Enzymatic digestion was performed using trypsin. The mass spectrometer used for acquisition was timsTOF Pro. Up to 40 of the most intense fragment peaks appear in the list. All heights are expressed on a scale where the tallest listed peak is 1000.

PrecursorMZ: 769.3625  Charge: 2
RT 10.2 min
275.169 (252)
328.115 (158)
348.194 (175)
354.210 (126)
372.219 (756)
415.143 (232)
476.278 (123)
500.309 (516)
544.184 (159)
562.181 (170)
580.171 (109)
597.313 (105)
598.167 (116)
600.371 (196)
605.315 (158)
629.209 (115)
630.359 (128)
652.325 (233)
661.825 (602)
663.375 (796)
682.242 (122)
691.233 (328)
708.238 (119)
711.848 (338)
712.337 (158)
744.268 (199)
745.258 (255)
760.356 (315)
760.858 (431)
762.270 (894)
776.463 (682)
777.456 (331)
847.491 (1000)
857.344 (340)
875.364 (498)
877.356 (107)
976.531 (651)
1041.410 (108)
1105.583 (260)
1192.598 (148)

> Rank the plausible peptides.
DTESEEALYKPGAK
Est. probability: 0.99
Not ruled out: none found

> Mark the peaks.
{"275.169": "y3", "328.115": "b3-H2O", "354.210": "y4-H2O", "372.219": "y4", "415.143": "b4-H2O", "476.278": "int. ALYK", "500.309": "y5", "544.184": "b5-H2O", "652.325": "y12-H2O²⁺", "663.375": "y6", "691.233": "b6", "711.848": "y13²⁺", "744.268": "b7-H2O", "760.356": "precursor-H2O²⁺", "760.858": "precursor-NH3²⁺", "762.270": "b7", "776.463": "y7", "847.491": "y8", "857.344": "b8-H2O", "875.364": "b8", "976.531": "y9", "1105.583": "y10", "1192.598": "y11"}

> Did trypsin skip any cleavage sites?
No, none.